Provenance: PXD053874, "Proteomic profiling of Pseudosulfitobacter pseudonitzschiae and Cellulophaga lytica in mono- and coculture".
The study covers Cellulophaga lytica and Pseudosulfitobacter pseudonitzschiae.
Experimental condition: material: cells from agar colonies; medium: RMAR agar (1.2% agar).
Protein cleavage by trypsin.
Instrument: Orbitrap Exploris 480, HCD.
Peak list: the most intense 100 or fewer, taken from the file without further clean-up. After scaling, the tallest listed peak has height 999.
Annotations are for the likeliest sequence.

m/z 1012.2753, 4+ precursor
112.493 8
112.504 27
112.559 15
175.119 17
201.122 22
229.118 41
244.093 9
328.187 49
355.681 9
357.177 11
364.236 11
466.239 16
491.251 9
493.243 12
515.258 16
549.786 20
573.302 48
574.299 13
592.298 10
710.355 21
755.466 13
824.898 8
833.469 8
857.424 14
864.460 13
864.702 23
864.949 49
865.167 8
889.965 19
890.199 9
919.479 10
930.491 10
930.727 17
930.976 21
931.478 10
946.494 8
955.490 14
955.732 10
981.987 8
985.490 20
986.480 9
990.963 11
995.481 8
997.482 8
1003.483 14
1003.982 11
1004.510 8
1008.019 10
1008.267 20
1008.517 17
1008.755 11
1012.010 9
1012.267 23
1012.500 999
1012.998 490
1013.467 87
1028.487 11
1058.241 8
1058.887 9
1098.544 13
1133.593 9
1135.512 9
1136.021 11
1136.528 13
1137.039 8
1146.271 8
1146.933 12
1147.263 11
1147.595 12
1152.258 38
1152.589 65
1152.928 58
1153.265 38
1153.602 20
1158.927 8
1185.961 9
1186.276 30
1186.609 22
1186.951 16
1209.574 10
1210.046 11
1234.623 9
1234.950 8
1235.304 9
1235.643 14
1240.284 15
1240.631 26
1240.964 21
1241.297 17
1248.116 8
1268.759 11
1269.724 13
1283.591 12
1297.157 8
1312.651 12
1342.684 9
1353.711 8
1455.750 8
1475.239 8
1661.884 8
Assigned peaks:
175.12,y_1
573.30,y_5
710.36,y_6
355.68,y_6 2+
857.42,y_7
985.49,y_8
493.24,y_8 2+
549.79,y_9 2+
919.48,y_16 2+
1133.59,y_20 2+
1152.26,y_31 3+
1185.96,y_32 3+
1240.28,y_33 3+
229.12,b_2
328.19,b_3
491.25,b_4
592.30,b_5
201.12,a_2
1008.02,parent-NH3 4+
1012.27,parent 4+
357.18,int LEN
1008.27,parent-NH3 4+ isotope
1008.52,parent-NH3 4+ 2nd isotope
1152.59,y_31 3+ isotope
1152.93,y_31 3+ 2nd isotope
1153.27,y_31 3+ 3rd isotope
Best candidate: DLVYTPNAHTVVIDLENGEKVNAVIQDIQFHPVSDR
Est. probability: 0.90
Theoretical neutral mass: 4045.0545 Da
Matched intensity: 20%
Bonds covered: 12 of 35
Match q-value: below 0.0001
Protein: Large ribosomal subunit protein bL25 (rplY, F0RBH4)
Organism: Cellulophaga lytica
Stretches of unproven order: D1-L2, P6-E16, N17-K20, V21-D27, P32-D35